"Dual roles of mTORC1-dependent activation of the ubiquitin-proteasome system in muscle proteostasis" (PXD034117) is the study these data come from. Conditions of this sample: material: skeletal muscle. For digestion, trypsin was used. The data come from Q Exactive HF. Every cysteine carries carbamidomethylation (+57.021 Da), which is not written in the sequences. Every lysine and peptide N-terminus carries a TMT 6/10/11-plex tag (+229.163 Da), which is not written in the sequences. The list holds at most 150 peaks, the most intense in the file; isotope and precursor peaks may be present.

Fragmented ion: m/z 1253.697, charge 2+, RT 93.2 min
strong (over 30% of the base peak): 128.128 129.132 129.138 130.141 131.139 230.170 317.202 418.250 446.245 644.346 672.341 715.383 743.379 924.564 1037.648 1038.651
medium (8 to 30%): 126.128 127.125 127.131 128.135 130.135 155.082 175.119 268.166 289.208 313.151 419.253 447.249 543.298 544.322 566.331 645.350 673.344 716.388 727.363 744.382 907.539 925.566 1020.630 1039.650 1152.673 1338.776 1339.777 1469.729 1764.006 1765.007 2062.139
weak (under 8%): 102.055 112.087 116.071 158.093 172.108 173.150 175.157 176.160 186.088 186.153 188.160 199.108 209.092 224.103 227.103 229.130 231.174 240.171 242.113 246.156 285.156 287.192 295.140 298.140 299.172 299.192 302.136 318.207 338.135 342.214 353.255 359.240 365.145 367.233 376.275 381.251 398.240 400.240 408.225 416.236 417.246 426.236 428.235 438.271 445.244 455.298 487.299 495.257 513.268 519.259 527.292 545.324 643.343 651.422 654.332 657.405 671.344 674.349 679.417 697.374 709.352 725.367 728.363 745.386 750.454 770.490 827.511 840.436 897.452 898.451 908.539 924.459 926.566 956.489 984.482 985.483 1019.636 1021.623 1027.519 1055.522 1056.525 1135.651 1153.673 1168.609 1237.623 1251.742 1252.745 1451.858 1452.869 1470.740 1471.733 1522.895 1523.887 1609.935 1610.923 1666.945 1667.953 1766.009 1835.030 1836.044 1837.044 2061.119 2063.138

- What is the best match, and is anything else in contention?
  SEPEAPGSALSVDLPGLLGQLAR
Match confidence: secure, 99%

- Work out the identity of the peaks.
  175.119 (y1); 246.156 (y2); 359.240 (y3); 487.299 (y4); 544.322 (y5); 657.405 (y6); 770.490 (y7); 827.511 (y8); 924.564 (y9); 1037.648 (y10); 1152.673 (y11); 1251.742 (y12); 1338.776 (y13); 1451.858 (y14); 1522.895 (y15); 1609.935 (y16); 1666.945 (y17); 1764.006 (y18); 1835.030 (y19); 2061.119 (y21); 317.202 (b1); 446.245 (b2); 543.298 (b3); 672.341 (b4); 743.379 (b5); 840.436 (b6); 897.452 (b7); 984.482 (b8); 1055.522 (b9); 1168.609 (b10); 1469.729 (b13); 158.093 (y1-NH3); 229.130 (y2-NH3); 342.214 (y3-NH3); 527.292 (y5-NH3); 907.539 (y9-NH3); 1020.630 (y10-NH3); 1135.651 (y11-NH3); 428.235 (b2-H2O); 654.332 (b4-H2O); 725.367 (b5-H2O); 1237.623 (b11-H2O); 289.208 (a1); 418.250 (a2); 644.346 (a4); 715.383 (a5); 956.489 (a8); 155.082 (internal PG); 186.088 (internal GQ); 199.108 (internal EP-CO); 209.092 (internal EP-H2O); 224.103 (internal PGS-H2O); 227.103 (internal EP); 242.113 (internal PGS); 268.166 (internal LPG); 298.140 (internal PEA); 299.172 (internal LGQ); 302.136 (internal SVD); 313.151 (internal APGS); 381.251 (internal LPGL); 426.236 (internal PGSAL); 438.271 (internal PGLLG); 513.268 (internal PGSALS); 566.331 (internal PGLLGQ); 102.055 (E immonium); 112.087 (R-NH3 immonium); 230.170 (whole tag); 126.128 (tag reporter); 127.125 (tag reporter); 127.131 (tag reporter); 128.128 (tag reporter); 128.135 (tag reporter); 129.132 (tag reporter); 129.138 (tag reporter); 130.135 (tag reporter); 130.141 (tag reporter); 131.139 (tag reporter); 231.174 (whole tag iso1); 318.207 (b1 iso1); 419.253 (a2 iso1); 447.249 (b2 iso1); 545.324 (y5 iso1); 645.350 (a4 iso1); 673.344 (b4 iso1); 674.349 (b4 iso2); 716.388 (a5 iso1); 744.382 (b5 iso1); 745.386 (b5 iso2); 898.451 (b7 iso1); 908.539 (y9-NH3 iso1); 925.566 (y9 iso1); 926.566 (y9 iso2); 985.483 (b8 iso1); 1038.651 (y10 iso1); 1039.650 (y10 iso2); 1056.525 (b9 iso1); 1153.673 (y11 iso1); 1252.745 (y12 iso1); 1339.777 (y13 iso1); 1452.869 (y14 iso1); 1470.740 (b13 iso1); 1471.733 (b13 iso2); 1523.887 (y15 iso1); 1667.953 (y17 iso1); 1765.007 (y18 iso1); 1766.009 (y18 iso2); 1836.044 (y19 iso1); 1837.044 (y19 iso2); 2062.139 (y21 iso1); 2063.138 (y21 iso2)